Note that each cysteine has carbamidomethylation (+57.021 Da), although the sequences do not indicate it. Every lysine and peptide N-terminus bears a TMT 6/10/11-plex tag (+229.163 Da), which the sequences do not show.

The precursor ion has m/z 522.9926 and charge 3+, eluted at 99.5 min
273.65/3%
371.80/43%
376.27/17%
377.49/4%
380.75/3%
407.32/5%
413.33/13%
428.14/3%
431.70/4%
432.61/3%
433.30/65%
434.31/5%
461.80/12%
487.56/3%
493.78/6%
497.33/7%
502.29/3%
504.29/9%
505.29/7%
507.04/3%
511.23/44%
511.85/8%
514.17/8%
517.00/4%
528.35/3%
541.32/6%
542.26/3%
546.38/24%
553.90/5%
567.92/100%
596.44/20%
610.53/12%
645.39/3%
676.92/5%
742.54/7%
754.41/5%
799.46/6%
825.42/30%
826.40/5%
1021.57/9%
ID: GQLPEAPVIGK (0.99)
PTMs: only the fixed ones
Elemental formula: C66[13C]8H125N15[15N]2O19
Precursor mass error: +0.8 ppm
Share of listed intensity explained: 79%
Bond coverage: 6 of 10
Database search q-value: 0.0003
Species: Homo sapiens
Residues whose order the peaks leave open: G1-E5
Assigned peaks: {"y(3)++": 273.65, "y(5)++": 371.80, "y(1)+": 376.27, "y(6)++": 407.32, "b(6)++": 413.33, "y(2)+": 433.30, "y(2)+ 13C": 434.31, "b(7)++": 461.80, "b(8)-H2O++": 502.29, "b(8)++": 511.23, "y(3)+": 546.38, "b(9)++": 567.92, "b(10)++": 596.44, "y(4)+": 645.39, "y(5)+": 742.54, "b(5)+": 754.41, "b(6)+": 825.42, "b(6)+ 13C": 826.40, "b(8)+": 1021.57}

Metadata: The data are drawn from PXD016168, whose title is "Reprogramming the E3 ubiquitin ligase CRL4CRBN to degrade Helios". Sample source (organism): Homo sapiens. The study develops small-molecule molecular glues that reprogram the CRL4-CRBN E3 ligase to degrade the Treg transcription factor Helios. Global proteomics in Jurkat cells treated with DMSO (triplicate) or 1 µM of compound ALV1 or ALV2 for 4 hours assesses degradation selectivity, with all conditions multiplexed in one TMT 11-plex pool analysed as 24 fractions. Sample conditions: run type: fraction series; strain: Jurkat; material: cells; health: T-cell acute lymphoblastic leukemia cell line; time: 4 hours; tmt channels: vehicle (DMSO) x3, ALV1 1 µM, ALV2 1 µM; fraction: 5. The enzyme used for digestion was trypsin. The measurements used Orbitrap Fusion Lumos as the mass spectrometer and CID for fragmentation. MS2 resolution: low (0.5 m/z tolerance).